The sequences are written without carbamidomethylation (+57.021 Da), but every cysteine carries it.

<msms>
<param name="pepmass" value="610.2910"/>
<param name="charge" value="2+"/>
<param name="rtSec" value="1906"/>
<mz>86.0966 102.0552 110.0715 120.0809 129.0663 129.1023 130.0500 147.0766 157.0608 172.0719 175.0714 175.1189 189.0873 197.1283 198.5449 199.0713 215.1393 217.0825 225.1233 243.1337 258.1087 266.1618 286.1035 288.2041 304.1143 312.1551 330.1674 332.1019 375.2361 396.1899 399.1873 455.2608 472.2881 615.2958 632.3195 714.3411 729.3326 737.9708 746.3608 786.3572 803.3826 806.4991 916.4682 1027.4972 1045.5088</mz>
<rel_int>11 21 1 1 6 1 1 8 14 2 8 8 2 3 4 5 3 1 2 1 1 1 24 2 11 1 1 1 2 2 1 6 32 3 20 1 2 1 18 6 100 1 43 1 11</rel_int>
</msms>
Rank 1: SSELGNCPSLR
ID confidence: very strong
Runners-up: n/a
Modified residues: only the fixed ones
Chemical formula: C48H82N16O19S
Calculated monoisotopic mass: 1218.5663 Da
Precursor error: +1.0 ppm
Backbone bonds with an ion: 9 of 10
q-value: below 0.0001
Protein's organism: Schistosoma mansoni
Neutral mass: 1218.567 Da
Labelled peaks:
| m/z | ion |
|---|---|
| 86.0966 | imm. L/I |
| 102.0552 | imm. E |
| 147.0766 | a2 |
| 157.0608 | b2-H2O |
| 172.0719 | int(GN) |
| 175.0714 | b2 |
| 175.1189 | y1 |
| 189.0873 | int(SE-CO) |
| 199.0713 | int(SE-H2O) |
| 215.1393 | int(EL-CO) |
| 217.0825 | int(SE) |
| 225.1233 | int(EL-H2O) |
| 243.1337 | int(EL) |
| 286.1035 | b3-H2O |
| 288.2041 | y2 |
| 304.1143 | b3 |
| 312.1551 | int(SEL-H2O) |
| 330.1674 | int(SEL) |
| 332.1019 | int(GNC) |
| 375.2361 | y3 |
| 399.1873 | b4-H2O |
| 455.2608 | y4-NH3 |
| 472.2881 | y4 |
| 615.2958 | y5-NH3 |
| 632.3195 | y5 |
| 729.3326 | y6-NH3 |
| 746.3608 | y6 |
| 786.3572 | y7-NH3 |
| 803.3826 | y7 |
| 916.4682 | y8 |
| 1027.4972 | y9-H2O |
| 1045.5088 | y9 |

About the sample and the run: Sample source (organism): Schistosoma mansoni. Recorded for this sample: material: esophageal fragment; time: adult, 45 days after mouse infection. The digestion used trypsin.